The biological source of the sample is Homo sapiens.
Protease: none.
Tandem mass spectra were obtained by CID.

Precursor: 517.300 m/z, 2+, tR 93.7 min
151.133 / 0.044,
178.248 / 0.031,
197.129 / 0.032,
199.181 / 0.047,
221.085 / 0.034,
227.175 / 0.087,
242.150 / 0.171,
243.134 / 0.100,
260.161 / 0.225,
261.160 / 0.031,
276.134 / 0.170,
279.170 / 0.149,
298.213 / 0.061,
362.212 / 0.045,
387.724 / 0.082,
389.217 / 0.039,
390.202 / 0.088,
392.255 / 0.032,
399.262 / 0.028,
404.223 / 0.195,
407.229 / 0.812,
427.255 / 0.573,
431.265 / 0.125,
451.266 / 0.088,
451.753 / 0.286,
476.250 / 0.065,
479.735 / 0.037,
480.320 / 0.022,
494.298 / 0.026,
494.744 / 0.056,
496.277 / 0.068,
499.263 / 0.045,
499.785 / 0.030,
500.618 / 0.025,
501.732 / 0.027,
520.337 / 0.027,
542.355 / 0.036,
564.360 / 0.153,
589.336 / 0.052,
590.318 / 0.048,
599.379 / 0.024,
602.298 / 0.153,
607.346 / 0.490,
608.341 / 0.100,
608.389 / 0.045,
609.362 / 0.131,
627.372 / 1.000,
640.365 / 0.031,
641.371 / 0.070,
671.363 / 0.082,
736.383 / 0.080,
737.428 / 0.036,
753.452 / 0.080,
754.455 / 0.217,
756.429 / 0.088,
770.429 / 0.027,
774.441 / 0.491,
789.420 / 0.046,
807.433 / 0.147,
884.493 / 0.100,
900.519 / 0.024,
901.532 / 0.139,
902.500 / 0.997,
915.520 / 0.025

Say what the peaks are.
a2 at 199.181; b2 at 227.175; y2-H2O at 242.150; y2-NH3 at 243.134; y2 at 260.161; internal LF at 261.160; internal FQ at 276.134; b3 at 298.213; y3-H2O at 389.217; y3-NH3 at 390.202; a4 at 399.262; y3 at 407.229; b4 at 427.255; internal SLFQ at 476.250; b5-H2O at 496.277; y5-H2O at 589.336; y5-NH3 at 590.318; a6 at 599.379; y5 at 607.346; b6-H2O at 609.362; b6 at 627.372; y6 at 736.383; b7-H2O at 756.429; b7 at 774.441; y7-H2O at 789.420; y7 at 807.433; b8-H2O at 884.493; b8 at 902.500

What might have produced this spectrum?
LLAESLFQL, 99%

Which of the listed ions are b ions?
b2, b3, b4, b6, b7 and b8.

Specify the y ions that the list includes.
y2, y3, y5, y6 and y7.

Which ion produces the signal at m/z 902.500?
The ion at m/z 902.500 is b8, corresponding to the first 8 residues (LLAESLFQ), charge 1+.